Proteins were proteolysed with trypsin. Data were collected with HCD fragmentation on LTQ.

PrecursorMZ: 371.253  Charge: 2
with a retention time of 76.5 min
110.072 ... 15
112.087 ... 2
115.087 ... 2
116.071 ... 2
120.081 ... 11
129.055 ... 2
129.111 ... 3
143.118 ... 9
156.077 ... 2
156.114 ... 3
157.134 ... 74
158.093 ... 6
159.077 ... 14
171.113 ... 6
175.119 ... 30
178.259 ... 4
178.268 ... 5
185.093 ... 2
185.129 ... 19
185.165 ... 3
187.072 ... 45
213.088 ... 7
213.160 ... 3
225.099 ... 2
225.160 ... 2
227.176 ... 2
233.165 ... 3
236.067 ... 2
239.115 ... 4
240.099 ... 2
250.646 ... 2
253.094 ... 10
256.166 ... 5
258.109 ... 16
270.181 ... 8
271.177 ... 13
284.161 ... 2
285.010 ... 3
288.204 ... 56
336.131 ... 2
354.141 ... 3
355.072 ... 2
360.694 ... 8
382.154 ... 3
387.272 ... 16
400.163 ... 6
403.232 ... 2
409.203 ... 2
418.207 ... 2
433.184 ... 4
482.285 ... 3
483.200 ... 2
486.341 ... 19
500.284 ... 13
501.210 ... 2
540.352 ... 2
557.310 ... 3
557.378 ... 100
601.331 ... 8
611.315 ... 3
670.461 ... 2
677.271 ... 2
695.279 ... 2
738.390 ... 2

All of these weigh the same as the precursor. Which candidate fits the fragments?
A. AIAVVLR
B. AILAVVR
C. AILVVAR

The answer is A, AIAVVLR. The b and y ion matches total 8 for A, 4 for B and 4 for C.

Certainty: 99%
Assigned peaks: imm. R-NH3 = 112.087, internal-AV-CO = 143.118, a2 = 157.134, y1-NH3 = 158.093, internal-AV = 171.113, y1 = 175.119, b2 = 185.129, internal-VL-CO = 185.165, internal-VL = 213.160, b3 = 256.166, internal-AVV = 270.181, y2-NH3 = 271.177, y2 = 288.204, y3 = 387.272, y4 = 486.341, y5-NH3 = 540.352, y5 = 557.378, y6 = 670.461